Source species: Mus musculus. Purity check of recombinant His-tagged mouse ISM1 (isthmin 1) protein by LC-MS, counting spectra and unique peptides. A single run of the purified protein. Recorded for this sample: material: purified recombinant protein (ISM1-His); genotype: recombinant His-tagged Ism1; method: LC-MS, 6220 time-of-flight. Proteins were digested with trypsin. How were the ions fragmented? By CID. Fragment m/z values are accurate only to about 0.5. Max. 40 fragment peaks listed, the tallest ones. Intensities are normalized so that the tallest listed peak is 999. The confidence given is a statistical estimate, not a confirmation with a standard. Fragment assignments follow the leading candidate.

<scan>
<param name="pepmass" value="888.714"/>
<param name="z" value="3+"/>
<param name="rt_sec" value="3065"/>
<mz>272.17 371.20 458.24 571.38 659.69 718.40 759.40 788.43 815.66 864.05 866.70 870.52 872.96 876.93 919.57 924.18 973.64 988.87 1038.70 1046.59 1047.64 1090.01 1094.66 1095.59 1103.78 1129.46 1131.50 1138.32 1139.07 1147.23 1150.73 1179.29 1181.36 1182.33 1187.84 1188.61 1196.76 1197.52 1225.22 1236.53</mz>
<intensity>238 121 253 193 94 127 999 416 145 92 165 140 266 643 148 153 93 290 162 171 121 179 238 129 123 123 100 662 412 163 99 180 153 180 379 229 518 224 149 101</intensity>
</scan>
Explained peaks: y2 +PR = 272.17, y3 +V = 371.20, y4 +S = 458.24, y5 +L = 571.38, y6 +F = 718.40, y8 +SN = 919.57, y11 +SDD = 1236.53, y17++ = 973.64, y21++ = 1181.36, y21+++ = 788.43, y22++ +S = 1225.22, b15++ = 815.66, b20++ = 1103.78, b22++ +SV = 1196.76, y10-H2O = 1131.50, b21-H2O++ = 1138.32, b22-H2O++ = 1187.84
Putative peptide: TNSGDQ[+0.9840]DDKYDSTSDDSNFLSVPR
Reliability: uncertain, 45%
Alternative assignments: TNSGDQDDKYDSTSDDSNFLSVPR selected as M+1 [outside chance, 15%]; TN[+0.9840]SGDQDDKYDSTSDDSNFLSVPR [outside chance, 10%]